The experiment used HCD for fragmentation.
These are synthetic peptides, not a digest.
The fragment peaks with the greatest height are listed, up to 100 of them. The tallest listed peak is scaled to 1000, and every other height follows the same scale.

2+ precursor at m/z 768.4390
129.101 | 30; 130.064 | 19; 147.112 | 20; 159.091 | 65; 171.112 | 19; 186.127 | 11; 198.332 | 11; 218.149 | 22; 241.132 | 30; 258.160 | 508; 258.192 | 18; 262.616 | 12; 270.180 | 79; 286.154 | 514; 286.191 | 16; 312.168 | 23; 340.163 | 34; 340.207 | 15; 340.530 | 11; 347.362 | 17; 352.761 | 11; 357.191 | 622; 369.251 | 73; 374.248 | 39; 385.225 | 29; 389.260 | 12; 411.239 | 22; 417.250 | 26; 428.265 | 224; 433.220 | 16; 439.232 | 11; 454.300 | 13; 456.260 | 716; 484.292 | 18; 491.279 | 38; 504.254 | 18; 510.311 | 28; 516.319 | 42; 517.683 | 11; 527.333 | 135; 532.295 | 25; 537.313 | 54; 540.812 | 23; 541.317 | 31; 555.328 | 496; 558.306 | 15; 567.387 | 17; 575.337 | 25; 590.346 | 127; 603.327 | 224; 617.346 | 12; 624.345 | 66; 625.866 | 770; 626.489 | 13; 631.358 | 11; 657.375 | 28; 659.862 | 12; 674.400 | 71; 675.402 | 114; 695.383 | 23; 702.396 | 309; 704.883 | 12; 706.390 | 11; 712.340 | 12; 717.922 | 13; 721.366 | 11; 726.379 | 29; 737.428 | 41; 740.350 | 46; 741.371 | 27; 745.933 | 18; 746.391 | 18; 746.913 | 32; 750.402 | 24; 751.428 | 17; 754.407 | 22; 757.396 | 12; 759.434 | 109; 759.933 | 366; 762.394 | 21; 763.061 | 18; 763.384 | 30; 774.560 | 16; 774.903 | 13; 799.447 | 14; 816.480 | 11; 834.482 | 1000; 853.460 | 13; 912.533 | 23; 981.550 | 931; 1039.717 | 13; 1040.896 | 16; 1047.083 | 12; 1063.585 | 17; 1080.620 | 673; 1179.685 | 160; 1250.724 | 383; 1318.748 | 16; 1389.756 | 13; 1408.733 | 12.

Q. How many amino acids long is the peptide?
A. 13 residues in total.

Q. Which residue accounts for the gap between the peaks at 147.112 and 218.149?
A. Gap: 71.037 | Match: alanine (A) | Residue mass: 71.037

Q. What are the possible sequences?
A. WVAVVFPLSYRAK - firm

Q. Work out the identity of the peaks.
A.
129.10	y1-H2O
147.11	y1
159.09	imm(W)
171.11	int(VA)
218.15	y2
258.16	a2
270.18	int(VAV)
286.15	b2
357.19	b3
369.25	int(VAVV)
374.25	y3
417.25	int(AVVF)
428.27	a4
456.26	b4
491.28	y8++
527.33	a5
532.30	y9-NH3++
537.31	y4
540.81	y9++
555.33	b5
590.35	y10++
617.35	y11-NH3++
624.35	y5
625.87	y11++
659.86	b11++
674.40	a6
675.40	y12++
695.38	b12++
702.40	b6
737.43	y6
759.43	prec-H2O++
799.45	b7
834.48	y7
912.53	b8
981.55	y8
1063.59	y9-NH3
1080.62	y9
1179.69	y10
1250.72	y11
1389.76	b12

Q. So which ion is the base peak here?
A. The ion y7 gives the peak at m/z 834.482; it corresponds to the last 7 residues (PLSYRAK), charge 1+.

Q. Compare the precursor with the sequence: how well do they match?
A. The calculated m/z is 768.4403, so the error is -1.7 ppm.

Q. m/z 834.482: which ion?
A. The peak at m/z 834.482 comes from y7, that is, the last 7 residues (PLSYRAK), charge 1+.

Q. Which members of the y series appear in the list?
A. y1, y2, y3, y4, y5, y6, y7, y8, y9, y10, y11 and y12.